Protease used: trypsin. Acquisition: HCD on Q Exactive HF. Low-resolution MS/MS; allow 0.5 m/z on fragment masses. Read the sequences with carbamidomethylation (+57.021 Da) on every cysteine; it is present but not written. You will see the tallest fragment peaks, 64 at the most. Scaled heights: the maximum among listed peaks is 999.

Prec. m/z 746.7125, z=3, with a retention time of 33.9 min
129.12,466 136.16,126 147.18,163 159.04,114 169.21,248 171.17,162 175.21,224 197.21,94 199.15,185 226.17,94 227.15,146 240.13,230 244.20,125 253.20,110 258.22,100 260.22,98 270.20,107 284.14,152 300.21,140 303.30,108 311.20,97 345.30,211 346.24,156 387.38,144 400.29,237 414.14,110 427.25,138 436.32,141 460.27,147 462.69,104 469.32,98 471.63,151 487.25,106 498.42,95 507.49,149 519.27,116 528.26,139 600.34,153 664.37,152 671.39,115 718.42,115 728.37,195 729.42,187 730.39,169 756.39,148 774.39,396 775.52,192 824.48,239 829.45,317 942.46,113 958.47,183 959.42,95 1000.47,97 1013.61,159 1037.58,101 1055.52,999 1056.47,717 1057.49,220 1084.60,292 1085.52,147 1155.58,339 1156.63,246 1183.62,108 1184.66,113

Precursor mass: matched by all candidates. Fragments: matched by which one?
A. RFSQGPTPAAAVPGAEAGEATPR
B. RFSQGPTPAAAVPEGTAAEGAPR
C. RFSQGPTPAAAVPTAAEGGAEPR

B, RFSQGPTPAAAVPEGTAAEGAPR.

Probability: 98%
Labelled peaks:
a1 129.12
y1 175.21
b4++ 260.22
y4 400.29
b8++ 436.32
b10++ 507.49
b4 519.27
y11++ 528.26
y6 600.34
y7 671.39
b7-H2O 756.39
b7 774.39
b7 13C 775.52
y9 829.45
b9 942.46
y10 958.47
y10 13C 959.42
b10 1013.61
y11-H2O 1037.58
y11 1055.52
y11 13C 1056.47
b11 1084.60
b11 13C 1085.52
b12 1183.62